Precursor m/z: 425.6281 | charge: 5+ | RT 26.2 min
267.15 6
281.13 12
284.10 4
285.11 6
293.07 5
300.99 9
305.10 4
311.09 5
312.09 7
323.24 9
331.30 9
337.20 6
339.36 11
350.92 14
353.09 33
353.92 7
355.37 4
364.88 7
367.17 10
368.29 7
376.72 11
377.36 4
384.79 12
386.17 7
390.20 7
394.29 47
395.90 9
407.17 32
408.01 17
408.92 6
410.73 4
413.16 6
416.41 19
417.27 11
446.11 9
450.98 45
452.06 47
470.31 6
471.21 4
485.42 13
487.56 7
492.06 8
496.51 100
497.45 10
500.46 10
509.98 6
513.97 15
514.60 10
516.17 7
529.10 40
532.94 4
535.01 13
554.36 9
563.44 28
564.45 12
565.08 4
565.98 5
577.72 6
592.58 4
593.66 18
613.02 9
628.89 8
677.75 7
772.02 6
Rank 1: AAAHYGVTPAEGVLSHM[Oxidation]LKR
How sure: confident
Not ruled out: none
Mods: oxidation on M17
Monoisotopic mass: 2123.0946 Da
Explained intensity: 36%
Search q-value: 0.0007
Taxon: Trypanosoma brucei
Neutral mass: 2123.104 Da
Order not fixed by the main ion series: A1-T8, S15-H16, L18-R20
Marked peaks:
- y12+++, 452.06
- y6++, 394.29
- y7++, 450.98
- y9++, 529.10
- y4, 563.44
- y3, 416.41
- y10++, 593.66
- b11++, 535.01
- y4 isotope, 564.45
- y8++, 500.46
- b13++, 613.02
- y11++, 628.89
- b10++, 470.31

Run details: The sample under study is from Trypanosoma brucei. Enzymatic digestion was performed using trypsin. Instrument and fragmentation method: LTQ Orbitrap, CID. Fragment m/z values are accurate only to about 0.5.